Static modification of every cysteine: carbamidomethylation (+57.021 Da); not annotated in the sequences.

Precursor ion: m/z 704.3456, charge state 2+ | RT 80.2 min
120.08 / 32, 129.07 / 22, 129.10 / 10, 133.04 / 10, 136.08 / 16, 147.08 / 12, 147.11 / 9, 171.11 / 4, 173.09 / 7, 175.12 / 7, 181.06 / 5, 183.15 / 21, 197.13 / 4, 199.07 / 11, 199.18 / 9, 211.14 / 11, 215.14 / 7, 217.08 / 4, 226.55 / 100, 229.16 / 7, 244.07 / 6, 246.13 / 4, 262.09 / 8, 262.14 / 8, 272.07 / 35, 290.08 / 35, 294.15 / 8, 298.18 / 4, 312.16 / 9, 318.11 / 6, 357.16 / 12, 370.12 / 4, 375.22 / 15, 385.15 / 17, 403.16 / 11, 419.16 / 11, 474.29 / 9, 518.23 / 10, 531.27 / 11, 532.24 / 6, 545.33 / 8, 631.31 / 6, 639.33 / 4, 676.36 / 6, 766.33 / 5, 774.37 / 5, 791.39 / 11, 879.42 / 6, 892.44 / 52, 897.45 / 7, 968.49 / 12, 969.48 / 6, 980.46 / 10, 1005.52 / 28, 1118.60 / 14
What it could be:
#1 ECLITDMAVLDK 0.99
PTMs: only the fixed ones
Chemical formula: C59H102N14O21S2
Theoretical neutral mass: 1406.6785 Da
Share of listed intensity explained: 44%
Bonds covered: 10 of 11
From protein: Carbamate kinase (arcC, A0ABX5QT10)
Residues: 288-299
Identified fragments:
* 147.11 = y1
* 262.14 = y2
* 375.22 = y3
* 474.29 = y4
* 545.33 = y5
* 676.36 = y6
* 791.39 = y7
* 892.44 = y8
* 1005.52 = y9
* 1118.60 = y10
* 290.08 = b2
* 403.16 = b3
* 129.10 = y1-H2O
* 774.37 = y7-NH3
* 631.31 = y11-NH3++
* 272.07 = b2-H2O
* 385.15 = b3-H2O
* 262.09 = a2
* 318.11 = internal-DMA
* 419.16 = internal-TDMA
* 133.04 = imm C(cam)

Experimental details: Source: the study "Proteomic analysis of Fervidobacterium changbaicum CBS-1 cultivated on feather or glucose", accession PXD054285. Source species: Fervidobacterium changbaicum. The protease here was trypsin. Acquisition was done on Orbitrap Exploris 480.